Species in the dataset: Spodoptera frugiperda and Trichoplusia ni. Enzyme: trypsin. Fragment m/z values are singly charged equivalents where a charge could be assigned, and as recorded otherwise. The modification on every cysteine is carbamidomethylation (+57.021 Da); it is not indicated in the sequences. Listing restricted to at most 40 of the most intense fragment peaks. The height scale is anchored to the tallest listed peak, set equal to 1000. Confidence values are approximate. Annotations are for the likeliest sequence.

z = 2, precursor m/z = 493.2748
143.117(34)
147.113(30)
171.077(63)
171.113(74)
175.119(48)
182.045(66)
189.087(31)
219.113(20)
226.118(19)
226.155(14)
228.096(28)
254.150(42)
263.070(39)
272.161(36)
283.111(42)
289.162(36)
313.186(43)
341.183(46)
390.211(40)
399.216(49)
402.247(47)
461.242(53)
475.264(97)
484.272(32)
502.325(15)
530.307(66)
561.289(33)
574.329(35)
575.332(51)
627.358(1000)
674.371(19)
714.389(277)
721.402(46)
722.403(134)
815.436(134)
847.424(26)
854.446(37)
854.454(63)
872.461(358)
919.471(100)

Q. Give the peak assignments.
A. 627.358 [y5]; 872.461 [y8]; 714.389 [y6]; 815.436 [y7]; 171.113 [b2]; 530.307 [y4]; 171.077 [internal TS-H2O]; 399.216 [y7-H2O^2]; 175.119 [y1]; 402.247 [y3]; 341.183 [b4-H2O]; 254.150 [b3-H2O]; 854.446 [y8-H2O]; 289.162 [y2]; 272.161 [b3]; 143.117 [a2]; 484.272 [p-H2O^2]; 189.087 [internal TS]; 226.118 [internal PQ]

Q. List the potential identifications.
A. LGTSPQINR - 99%

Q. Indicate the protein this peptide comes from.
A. Protein FAM117B isoform X1 (LOC118268727, A0A9R0EY16, Spodoptera frugiperda), residues 277 to 285 (shared; other genes: 2).

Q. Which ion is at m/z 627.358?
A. The annotation at m/z 627.358 is y5, which stands for the last 5 residues (PQINR), charge 1+.

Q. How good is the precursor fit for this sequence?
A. The calculated m/z equals 493.2749; accordingly, the error equals -0.2 ppm.

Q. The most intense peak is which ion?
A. Peak m/z 627.358 -> y5: the last 5 residues (PQINR), charge 1+.